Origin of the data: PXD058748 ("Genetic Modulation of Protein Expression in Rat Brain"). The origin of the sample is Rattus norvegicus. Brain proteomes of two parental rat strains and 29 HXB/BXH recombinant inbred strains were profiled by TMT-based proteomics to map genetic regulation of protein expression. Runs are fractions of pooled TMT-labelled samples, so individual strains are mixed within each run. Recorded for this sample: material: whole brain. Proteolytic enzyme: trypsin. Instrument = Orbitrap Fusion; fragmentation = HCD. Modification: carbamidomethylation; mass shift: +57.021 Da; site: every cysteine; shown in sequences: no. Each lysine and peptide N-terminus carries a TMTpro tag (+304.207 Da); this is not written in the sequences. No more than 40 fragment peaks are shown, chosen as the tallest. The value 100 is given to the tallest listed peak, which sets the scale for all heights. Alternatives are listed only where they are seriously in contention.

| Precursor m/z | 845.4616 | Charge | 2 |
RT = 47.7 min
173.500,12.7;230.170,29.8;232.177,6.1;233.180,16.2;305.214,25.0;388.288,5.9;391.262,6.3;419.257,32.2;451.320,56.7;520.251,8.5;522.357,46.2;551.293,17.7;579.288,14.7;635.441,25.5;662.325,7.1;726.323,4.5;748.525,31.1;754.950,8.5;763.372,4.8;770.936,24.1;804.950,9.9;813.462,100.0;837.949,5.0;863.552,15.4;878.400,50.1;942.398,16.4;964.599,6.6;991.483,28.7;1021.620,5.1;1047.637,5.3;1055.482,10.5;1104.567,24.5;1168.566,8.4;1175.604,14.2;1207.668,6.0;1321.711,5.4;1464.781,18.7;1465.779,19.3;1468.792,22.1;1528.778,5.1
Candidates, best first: {"NCM[+15.9949]TDLLAK": "99%"}
Elemental formula: C59[13C]14H126N14[15N]4O22S2
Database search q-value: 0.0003
Fragment matches: 451.320 y1, 522.357 y2, 635.441 y3, 748.525 y4, 863.552 y5, 964.599 y6, 419.257 b1, 579.288 b2, 726.323 b3, 942.398 b5, 1055.482 b6, 1168.566 b7, 1047.637 y7-CH4SO, 1207.668 y8-CH4SO, 662.325 b3-CH4SO, 763.372 b4-CH4SO, 878.400 b5-CH4SO, 991.483 b6-CH4SO, 1104.567 b7-CH4SO, 1175.604 b8-CH4SO, 391.262 a1, 551.293 a2, 813.462 precursor-CH4SO²⁺, 305.214 tag ion